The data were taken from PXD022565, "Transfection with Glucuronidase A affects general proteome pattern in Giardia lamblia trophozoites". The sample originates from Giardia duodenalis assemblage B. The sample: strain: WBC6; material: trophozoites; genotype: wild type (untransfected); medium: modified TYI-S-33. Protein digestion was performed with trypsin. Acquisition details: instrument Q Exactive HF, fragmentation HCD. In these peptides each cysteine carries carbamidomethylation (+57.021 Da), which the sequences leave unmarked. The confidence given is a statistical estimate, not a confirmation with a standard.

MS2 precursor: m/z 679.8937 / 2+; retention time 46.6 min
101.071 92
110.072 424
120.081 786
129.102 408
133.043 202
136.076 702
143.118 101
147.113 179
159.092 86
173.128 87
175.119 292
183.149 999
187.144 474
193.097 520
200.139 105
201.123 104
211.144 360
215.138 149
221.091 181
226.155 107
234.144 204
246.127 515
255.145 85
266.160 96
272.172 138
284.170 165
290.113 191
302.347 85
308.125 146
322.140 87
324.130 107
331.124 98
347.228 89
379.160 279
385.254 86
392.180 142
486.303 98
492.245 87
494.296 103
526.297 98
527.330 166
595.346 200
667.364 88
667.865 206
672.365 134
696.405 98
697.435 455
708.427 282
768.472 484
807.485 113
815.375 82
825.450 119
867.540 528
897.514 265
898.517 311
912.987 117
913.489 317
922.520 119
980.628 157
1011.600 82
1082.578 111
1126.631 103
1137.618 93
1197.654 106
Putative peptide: GSYAIVAGIAALPR, probability 99%
Molecular formula: C62H103N17O17 | Theoretical neutral mass: 1357.7718 Da | Share of listed intensity explained: 27% | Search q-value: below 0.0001 | Organism: Giardia duodenalis | Order taken from the database: G1-Y3, G8-I9
Identified fragments: 136.076 [Y immonium] | 175.119 [y(1)] | 255.145 [y(2)-NH3] | 272.172 [y(2)] | 290.113 [b(3)-H2O] | 308.125 [b(3)] | 379.160 [b(4)] | 385.254 [y(3)] | 492.245 [b(5)] | 527.330 [y(5)] | 697.435 [y(7)] | 768.472 [y(8)] | 867.540 [y(9)] | 980.628 [y(10)]
Likely interfering peptide: GYTNDVITFLSK, charge 2, m/z 679.35; its peaks: 147.113 [y(1)] | 221.091 [b(2)] | 234.144 [y(2)] | 322.140 [b(3)] | 347.228 [y(3)] | 494.296 [y(4)] | 595.346 [y(5)] | 708.427 [y(6)] | 922.520 [y(8)] | 1137.618 [y(10)]